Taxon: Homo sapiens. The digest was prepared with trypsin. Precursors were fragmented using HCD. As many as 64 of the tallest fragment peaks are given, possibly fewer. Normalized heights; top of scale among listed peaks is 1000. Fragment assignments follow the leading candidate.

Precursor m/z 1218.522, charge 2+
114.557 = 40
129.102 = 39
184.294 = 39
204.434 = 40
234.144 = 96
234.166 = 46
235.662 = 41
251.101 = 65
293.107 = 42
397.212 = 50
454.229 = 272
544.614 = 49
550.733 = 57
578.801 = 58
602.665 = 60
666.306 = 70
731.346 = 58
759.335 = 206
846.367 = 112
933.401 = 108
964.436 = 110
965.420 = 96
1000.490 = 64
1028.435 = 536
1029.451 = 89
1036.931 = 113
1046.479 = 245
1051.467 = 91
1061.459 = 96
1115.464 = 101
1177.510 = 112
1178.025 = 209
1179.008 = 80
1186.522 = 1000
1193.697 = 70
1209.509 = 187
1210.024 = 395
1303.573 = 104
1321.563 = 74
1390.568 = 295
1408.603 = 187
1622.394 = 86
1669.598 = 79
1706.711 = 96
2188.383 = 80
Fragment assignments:
m/z 234.144: y2
m/z 397.212: y3
m/z 454.229: y4
m/z 1028.435: y9
m/z 1115.464: y10
m/z 1390.568: y13
m/z 1036.931: y20++
m/z 251.101: b2
m/z 759.335: b7
m/z 846.367: b8
m/z 933.401: b9
m/z 1046.479: b10
m/z 1321.563: b13
m/z 1408.603: b14
m/z 1706.711: b17
m/z 129.102: y1-H2O
m/z 666.306: y6-CH4SO
m/z 964.436: y9-CH4SO
m/z 1051.467: y10-CH4SO
m/z 1029.451: b10-NH3
m/z 1303.573: b13-H2O
m/z 731.346: a7
m/z 1186.522: precursor-CH4SO++
m/z 1209.509: precursor-H2O++
m/z 1210.024: precursor-NH3++
Top hit: SYIGSNHSSLGSMSPSNM[+15.9949]EGYSK
Confidence: 0.99
Modifications: oxidation on M18
Formula: C100H154N28O39S2
Calculated monoisotopic mass: 2435.0369 Da
Protein match: Coxsackievirus and adenovirus receptor (CXADR, P78310)
Residues: 293-315
Protein's organism: Homo sapiens
Order taken from the database: S1-Y2, G4-H7, G11-M13, P15-N17, M18-E19, S22-K23